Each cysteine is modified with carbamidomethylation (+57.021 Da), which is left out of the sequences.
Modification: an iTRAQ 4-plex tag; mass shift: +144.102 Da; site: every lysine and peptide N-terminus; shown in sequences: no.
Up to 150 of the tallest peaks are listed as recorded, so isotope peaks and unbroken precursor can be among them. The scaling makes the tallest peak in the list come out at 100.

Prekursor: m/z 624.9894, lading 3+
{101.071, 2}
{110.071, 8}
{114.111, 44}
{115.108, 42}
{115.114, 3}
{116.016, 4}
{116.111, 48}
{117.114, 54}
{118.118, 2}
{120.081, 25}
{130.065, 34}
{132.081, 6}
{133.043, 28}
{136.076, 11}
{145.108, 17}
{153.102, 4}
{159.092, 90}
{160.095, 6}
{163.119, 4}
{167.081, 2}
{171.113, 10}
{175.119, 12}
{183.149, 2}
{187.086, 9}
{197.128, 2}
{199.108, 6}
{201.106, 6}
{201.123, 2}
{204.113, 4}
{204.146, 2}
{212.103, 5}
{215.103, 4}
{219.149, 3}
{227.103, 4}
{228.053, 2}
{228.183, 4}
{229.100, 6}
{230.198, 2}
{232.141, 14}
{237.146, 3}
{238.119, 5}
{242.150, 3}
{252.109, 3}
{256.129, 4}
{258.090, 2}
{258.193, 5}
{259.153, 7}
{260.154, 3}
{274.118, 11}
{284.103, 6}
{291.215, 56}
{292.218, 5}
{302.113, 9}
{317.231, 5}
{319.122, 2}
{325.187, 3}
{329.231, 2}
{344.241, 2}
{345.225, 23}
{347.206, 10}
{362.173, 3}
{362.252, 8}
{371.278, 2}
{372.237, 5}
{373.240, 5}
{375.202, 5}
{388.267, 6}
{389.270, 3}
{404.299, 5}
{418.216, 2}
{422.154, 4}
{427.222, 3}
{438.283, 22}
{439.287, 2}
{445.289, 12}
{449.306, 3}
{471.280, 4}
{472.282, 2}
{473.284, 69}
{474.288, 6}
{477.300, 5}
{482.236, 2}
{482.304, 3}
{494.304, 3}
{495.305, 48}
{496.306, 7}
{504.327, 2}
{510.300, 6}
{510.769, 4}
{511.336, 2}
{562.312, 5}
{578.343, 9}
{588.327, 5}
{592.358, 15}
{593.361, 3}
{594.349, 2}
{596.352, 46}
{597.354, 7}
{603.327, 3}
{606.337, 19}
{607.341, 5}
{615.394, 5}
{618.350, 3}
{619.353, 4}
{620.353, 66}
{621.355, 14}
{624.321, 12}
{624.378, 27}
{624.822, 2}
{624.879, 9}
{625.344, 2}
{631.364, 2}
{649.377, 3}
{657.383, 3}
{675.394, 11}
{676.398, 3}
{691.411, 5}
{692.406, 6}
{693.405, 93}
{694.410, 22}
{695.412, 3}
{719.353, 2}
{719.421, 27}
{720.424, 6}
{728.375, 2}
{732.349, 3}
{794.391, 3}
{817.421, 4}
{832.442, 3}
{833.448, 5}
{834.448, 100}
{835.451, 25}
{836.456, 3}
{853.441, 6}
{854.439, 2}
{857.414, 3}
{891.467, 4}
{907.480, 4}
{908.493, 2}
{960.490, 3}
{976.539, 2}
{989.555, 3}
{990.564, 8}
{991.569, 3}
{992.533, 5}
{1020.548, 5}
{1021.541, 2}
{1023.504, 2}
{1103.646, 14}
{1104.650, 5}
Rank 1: SIQFVDWCPTGFK (prob. 0.99)
PTMs: only the fixed ones | Elemental formula: C82[13C]6H129N19[15N]2O22S | Bond coverage: 12 of 12 | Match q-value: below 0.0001
Fragment annotation: imm(Q) at 101.071, reporter at 114.111, reporter at 115.108, reporter at 115.114, reporter at 116.111, reporter at 117.114, reporter 13C at 118.118, imm(F) at 120.081, imm(C(cam)) at 133.043, tag ion at 145.108, imm(W) at 159.092, imm(W) 13C at 160.095, int. PT-CO at 171.113, int. PT at 199.108, a1 at 204.146, int. VD at 215.103, b1 at 232.141, int. PTG-H2O at 238.119, int. IQ at 242.150, int. PTG at 256.129, int. CP at 258.090, int. DW-CO at 274.118, y1 at 291.215, y1 13C at 292.218, int. DW at 302.113, a2 at 317.231, b2 at 345.225, y5^2+ at 347.206, int. FVD at 362.173, int. QFV at 375.202, y6-H2O^2+ at 418.216, y6^2+ at 427.222, y2 at 438.283, y2 13C at 439.287, a3 at 445.289, b3 at 473.284, b3 13C at 474.288, y3 at 495.305, y3 13C at 496.306, y4-H2O at 578.343, a4 at 592.358, a4 13C at 593.361, y4 at 596.352, y4 13C at 597.354, b4-NH3 at 603.327, b4 at 620.353, b4 13C at 621.355, y5-H2O at 675.394, y5-H2O 13C at 676.398, y5 at 693.405, y5 13C at 694.410, y5 13C2 at 695.412, b5 at 719.421, b5 13C at 720.424, b6-NH3 at 817.421, b6 at 834.448, b6 13C at 835.451, b6 13C2 at 836.456, y6 at 853.441, y6 13C at 854.439

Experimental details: The origin of the sample is Mus musculus. Experimental condition: material: sperm; itraq mix: Cmtm4 knockout and wild type. Digestion: trypsin. Spectra were acquired on Q Exactive.